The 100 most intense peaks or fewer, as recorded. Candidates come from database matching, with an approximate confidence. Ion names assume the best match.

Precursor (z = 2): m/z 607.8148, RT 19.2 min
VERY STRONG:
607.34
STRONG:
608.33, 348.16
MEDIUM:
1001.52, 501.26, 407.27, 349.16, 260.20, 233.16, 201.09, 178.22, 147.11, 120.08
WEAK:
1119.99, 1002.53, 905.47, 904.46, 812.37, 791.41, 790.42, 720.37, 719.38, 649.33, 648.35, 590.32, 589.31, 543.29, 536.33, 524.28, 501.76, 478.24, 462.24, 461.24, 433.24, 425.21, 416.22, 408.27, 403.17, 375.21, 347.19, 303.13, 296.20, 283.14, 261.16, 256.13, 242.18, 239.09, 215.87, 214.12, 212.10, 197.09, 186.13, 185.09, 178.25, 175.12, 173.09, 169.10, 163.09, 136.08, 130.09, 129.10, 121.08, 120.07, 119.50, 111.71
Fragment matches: [(147.11, "y1"), (347.19, "y3"), (648.35, "y6"), (719.38, "y7"), (790.42, "y8"), (904.46, "y9"), (1001.52, "y10"), (501.26, "y10^2"), (214.12, "b2"), (425.21, "b4"), (130.09, "y1-NH3"), (197.09, "b2-NH3"), (478.24, "b5-H2O"), (720.37, "b8-NH3"), (186.13, "a2"), (283.14, "int. PNA"), (524.28, "int. PNAAAV"), (501.76, "y10^2 13C"), (905.47, "y9 13C"), (1002.53, "y10 13C")]
Best candidate: VNPNAAAVMAEK
Probability: 0.99
Elemental formula: C51H87N15O17S
Bond coverage: 7 of 11
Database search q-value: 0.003
Precursor neutral mass: 1213.615 Da

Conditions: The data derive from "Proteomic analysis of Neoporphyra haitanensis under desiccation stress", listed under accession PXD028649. Sample: Pyropia haitanensis. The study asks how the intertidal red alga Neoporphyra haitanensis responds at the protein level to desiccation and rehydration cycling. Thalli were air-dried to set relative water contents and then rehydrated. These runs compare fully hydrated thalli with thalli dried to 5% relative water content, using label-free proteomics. Sample details: material: thalli; treatment: hydrated (control). Cleaved with trypsin. Recorded with HCD fragmentation (instrument: Orbitrap Fusion Lumos).